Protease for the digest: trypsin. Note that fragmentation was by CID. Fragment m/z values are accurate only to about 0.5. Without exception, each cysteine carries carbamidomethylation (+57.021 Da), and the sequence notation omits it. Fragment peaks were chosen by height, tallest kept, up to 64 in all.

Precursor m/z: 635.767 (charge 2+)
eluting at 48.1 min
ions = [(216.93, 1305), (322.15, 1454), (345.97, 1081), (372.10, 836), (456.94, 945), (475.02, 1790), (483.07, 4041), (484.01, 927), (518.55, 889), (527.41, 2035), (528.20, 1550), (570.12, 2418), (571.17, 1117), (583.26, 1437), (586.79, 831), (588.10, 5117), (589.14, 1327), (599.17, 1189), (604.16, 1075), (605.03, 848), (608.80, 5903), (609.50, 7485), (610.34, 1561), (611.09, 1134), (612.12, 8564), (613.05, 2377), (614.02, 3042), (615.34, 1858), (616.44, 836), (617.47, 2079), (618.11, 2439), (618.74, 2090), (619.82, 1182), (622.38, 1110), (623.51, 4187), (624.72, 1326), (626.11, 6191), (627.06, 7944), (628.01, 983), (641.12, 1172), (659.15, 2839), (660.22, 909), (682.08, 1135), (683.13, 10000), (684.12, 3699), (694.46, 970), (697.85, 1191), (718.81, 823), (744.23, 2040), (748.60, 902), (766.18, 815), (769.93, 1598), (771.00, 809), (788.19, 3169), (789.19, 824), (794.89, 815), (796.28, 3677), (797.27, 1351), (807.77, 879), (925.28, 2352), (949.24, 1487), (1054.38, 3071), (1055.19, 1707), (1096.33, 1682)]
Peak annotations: nothing assigned
Rank 1: no peptide assigned